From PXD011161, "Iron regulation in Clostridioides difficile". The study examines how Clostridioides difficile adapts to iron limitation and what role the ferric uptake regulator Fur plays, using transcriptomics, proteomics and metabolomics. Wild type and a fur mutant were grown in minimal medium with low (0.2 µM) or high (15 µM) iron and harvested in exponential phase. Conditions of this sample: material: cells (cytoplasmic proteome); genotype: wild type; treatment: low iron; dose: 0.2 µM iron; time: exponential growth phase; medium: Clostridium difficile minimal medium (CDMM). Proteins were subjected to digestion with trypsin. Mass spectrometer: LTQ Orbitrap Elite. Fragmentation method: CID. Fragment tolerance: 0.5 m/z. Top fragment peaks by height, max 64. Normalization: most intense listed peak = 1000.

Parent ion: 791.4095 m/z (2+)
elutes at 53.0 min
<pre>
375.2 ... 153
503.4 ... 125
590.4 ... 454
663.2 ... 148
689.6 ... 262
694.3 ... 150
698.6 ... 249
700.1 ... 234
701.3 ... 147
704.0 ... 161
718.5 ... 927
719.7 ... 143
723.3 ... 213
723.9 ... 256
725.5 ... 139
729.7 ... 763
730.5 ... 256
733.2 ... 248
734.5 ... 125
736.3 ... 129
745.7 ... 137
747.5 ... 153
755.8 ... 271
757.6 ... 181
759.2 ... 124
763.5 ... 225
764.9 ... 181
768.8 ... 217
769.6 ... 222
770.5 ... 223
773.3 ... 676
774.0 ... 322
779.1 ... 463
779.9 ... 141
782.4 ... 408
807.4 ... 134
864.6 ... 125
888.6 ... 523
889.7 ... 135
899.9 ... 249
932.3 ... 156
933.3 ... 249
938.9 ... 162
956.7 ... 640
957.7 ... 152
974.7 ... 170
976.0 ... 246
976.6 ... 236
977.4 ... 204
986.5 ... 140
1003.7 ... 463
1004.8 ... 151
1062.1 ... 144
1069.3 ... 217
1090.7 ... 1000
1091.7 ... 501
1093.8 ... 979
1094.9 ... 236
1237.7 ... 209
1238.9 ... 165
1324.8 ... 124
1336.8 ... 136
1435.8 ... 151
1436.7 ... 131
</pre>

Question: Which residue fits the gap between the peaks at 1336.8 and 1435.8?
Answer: They sit 99.0 apart, and that matches valine (V) (residue mass 99.1).

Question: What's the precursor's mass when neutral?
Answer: Subtract 1.00728 from the m/z and multiply the result by 2: 1580.804 Da.

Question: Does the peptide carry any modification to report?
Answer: No.

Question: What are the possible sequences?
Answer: VSASFSDGIQSGSLVK
Chance of being right: 0.99

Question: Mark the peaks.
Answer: 503.4 -> y5 | 590.4 -> y6 | 718.5 -> y7 | 888.6 -> y9 | 1003.7 -> y10 | 1090.7 -> y11 | 1237.7 -> y12 | 1324.8 -> y13 | 663.2 -> y13++ | 698.6 -> y14++ | 694.3 -> b7 | 864.6 -> b9 | 1336.8 -> b14 | 1435.8 -> b15 | 986.5 -> y10-NH3 | 782.4 -> precursor-H2O++ | 889.7 -> y9 13C | 1004.8 -> y10 13C | 1091.7 -> y11 13C | 1436.7 -> b15 13C

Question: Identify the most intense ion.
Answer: Peak m/z 1090.7 -> y11: the last 11 residues (SDGIQSGSLVK), charge 1+.

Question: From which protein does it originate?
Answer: Calcium-binding adhesion protein (SAMEA1402399_00753, A0AB74Q8X4), residues 1487 to 1502 (shared; other genes: 6).